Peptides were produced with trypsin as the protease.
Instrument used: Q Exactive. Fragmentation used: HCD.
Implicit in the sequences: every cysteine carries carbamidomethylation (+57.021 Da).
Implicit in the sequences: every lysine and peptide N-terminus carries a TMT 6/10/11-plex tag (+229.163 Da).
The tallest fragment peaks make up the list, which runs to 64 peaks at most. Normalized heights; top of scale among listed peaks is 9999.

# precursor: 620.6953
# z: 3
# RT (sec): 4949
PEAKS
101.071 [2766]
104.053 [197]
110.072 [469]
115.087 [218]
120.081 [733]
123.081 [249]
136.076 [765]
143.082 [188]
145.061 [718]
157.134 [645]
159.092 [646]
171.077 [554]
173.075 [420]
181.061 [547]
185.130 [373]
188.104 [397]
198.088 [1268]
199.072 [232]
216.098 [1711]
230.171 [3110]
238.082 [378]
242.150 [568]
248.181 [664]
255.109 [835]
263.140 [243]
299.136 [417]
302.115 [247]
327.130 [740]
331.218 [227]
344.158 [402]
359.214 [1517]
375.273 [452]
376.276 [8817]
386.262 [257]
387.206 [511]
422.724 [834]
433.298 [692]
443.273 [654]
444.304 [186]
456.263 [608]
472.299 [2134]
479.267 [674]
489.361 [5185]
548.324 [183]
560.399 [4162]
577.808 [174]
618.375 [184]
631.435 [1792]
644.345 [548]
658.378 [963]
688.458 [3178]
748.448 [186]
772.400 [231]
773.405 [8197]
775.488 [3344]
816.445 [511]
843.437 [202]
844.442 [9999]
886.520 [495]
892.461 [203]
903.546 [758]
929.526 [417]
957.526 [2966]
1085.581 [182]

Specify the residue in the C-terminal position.
Lysine, K.

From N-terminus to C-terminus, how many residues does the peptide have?
Its length is 13 residues.

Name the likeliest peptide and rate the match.
EIWDAIQSGAALK
How sure: very strong, 99%

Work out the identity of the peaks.
  844.442 b5
  376.276 y1
  773.405 b4
  489.361 y2
  560.399 y3
  775.488 y6
  688.458 y5
  230.171 whole tag
  957.526 b6
  101.071 imm Q
  472.299 b2
  631.435 y4
  216.098 int QS
  359.214 b1
  198.088 int QS-H2O
  658.378 b3
  903.546 y7
  145.061 int SG
  443.273 y7-H2O^2+
  159.092 imm W
  157.134 int AI-CO
  242.150 int IQ
  816.445 a5
  886.520 y7-NH3
  929.526 a6
  344.158 int QSGA
  188.104 int QS-CO
  185.130 int AI
  302.115 int WD
  331.218 a1
  115.087 int AA-CO
  143.082 int AA
  444.304 a2
  1085.581 b7

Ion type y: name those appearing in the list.
y1, y2, y3, y4, y5, y6 and y7.

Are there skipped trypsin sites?
No.

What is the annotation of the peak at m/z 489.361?
Peak m/z 489.361 -> y2: the last 2 residues (LK), charge 1+.